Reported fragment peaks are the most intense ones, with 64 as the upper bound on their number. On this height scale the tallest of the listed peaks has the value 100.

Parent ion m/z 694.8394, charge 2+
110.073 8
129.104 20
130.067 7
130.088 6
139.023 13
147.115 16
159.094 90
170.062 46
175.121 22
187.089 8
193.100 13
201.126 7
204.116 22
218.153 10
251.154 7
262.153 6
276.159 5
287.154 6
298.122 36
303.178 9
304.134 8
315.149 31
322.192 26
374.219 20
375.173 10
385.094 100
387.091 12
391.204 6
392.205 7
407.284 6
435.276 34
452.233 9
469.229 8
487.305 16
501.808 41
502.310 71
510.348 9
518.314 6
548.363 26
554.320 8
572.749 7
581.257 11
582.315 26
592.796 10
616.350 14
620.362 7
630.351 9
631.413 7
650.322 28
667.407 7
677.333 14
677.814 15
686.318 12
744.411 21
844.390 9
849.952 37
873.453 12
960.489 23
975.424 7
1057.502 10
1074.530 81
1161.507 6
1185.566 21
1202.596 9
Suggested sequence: WQNSEQELAQR
Match probability: 99%
Molecular formula: C58H89N19O21
Calculated mass: 1387.6480 Da
Mass error: +11.7 ppm
Bond coverage: 10 of 10
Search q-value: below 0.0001
Protein match: DNA repair protein RecN (recN, A0AAW8RAX9)
Residues: 179-189
Protein's organism: Carnobacterium divergens
Peak labels: {"159.094": "immonium W", "175.121": "y1", "287.154": "a2", "298.122": "b2-17", "303.178": "y2", "315.149": "b2", "374.219": "y3", "487.305": "y4", "592.796": "y10-18^2", "616.350": "y5", "744.411": "y6", "873.453": "y7", "960.489": "y8", "1057.502": "y9-17", "1074.530": "y9", "1185.566": "y10-17", "1202.596": "y10"}

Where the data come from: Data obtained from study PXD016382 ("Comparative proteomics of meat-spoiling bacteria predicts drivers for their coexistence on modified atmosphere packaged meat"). Recorded for this sample: material: bacterial cells; medium: meat simulation medium; time: exponential growth phase. Peptides were generated by digestion with trypsin. Acquisition details: instrument Q Exactive HF-X, fragmentation HCD.